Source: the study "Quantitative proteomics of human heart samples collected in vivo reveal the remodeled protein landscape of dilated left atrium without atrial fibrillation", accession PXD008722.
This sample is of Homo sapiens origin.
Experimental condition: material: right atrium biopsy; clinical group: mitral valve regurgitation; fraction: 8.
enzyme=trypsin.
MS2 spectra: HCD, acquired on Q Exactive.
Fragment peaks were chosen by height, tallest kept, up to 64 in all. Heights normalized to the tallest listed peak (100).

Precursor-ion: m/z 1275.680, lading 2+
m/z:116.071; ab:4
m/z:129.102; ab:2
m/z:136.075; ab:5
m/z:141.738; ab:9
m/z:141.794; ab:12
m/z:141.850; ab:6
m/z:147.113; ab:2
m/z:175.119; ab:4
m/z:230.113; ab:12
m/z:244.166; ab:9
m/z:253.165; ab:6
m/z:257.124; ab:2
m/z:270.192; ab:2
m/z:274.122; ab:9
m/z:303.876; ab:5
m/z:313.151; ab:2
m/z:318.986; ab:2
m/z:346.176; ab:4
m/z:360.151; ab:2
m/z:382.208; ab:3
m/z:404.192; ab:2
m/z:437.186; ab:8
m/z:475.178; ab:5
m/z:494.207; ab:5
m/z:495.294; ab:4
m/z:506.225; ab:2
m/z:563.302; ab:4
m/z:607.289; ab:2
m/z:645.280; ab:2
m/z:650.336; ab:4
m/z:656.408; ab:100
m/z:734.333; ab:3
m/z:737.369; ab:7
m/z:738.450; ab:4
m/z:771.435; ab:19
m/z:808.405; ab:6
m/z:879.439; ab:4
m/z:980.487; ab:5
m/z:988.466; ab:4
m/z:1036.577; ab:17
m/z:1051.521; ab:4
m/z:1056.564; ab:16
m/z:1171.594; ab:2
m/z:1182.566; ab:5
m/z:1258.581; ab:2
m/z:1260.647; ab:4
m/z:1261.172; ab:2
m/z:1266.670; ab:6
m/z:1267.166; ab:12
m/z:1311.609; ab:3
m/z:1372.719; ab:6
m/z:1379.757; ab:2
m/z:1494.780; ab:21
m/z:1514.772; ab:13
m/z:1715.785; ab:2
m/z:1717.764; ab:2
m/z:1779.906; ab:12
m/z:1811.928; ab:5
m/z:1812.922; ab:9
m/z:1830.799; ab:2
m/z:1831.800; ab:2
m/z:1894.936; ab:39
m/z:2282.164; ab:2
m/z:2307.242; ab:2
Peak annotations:
ion	m/z
y1 +R	175.119
y6	656.408
y7 +D	771.435
y10 +LGD	1056.564
y11 +D	1171.594
y14 +TIE	1514.772
b2 +LR	270.192
b10	1036.577
b13 +TIE	1379.757
b14 +D	1494.780
b17 +LGD	1779.906
b18 +D	1894.936
b2-17	253.165
precursor-18^2	1266.670
precursor-17^2	1267.166
Candidates:
  LRPSPGSLLDTIEDLGDDPALSLR - strong, 90%
Calculated mass: 2549.3337 Da
Backbone bonds with an ion: 7 of 23
Species: Homo sapiens
Precursor neutral mass: 2549.345 Da
Apparently also in the isolation window: LC(+57.02)YVALDFEQEMATAASSSSLEK, 2+, precursor 1275.59. Ions: y1 147.113, b2 274.122, b3 437.186, y5 563.302, b5 607.289, y6 650.336, y7 737.369, y8 808.405, y9 879.439, y10 980.487, y11 1051.521, y12 1182.566, y13 1311.609, y16 1715.785, y17 1830.799